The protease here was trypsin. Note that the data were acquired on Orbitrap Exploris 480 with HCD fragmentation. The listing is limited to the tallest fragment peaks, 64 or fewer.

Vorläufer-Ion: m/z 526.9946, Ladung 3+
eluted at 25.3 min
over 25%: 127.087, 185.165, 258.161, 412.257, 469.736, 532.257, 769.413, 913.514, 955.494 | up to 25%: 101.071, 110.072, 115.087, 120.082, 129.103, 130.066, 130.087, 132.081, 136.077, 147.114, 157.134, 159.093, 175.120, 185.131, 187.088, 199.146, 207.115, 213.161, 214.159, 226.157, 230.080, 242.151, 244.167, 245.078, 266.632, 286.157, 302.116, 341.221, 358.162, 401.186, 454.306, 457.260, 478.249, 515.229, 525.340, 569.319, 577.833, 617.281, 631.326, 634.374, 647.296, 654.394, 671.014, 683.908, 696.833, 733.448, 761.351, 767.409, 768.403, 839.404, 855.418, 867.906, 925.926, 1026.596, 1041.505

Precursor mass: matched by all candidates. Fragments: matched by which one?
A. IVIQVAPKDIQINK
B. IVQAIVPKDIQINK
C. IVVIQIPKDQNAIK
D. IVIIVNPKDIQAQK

C - IVVIQIPKDQNAIK. Per candidate, the matched b and y ions number 6 for A, 7 for B, 9 for C and 4 for D.

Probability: 0.99
Annotated peaks:
- 913.514: y8
- 185.165: a2
- 683.908: y12++
- 341.221: internal-VIQ
- 213.161: b2
- 129.103: y1-H2O
- 634.374: y11++
- 457.260: y8++
- 147.114: y1
- 733.448: y13++
- 1026.596: y9
- 577.833: y10++
- 101.071: imm. Q
- 569.319: y10-NH3++
- 130.087: y1-NH3
- 454.306: internal-VIQI
Probably co-isolated: VWDEIPAPK (2+), giving y2 244.167, b2 286.157, b3 401.186, y4 412.257, y5 525.340, y7 769.413, y8 955.494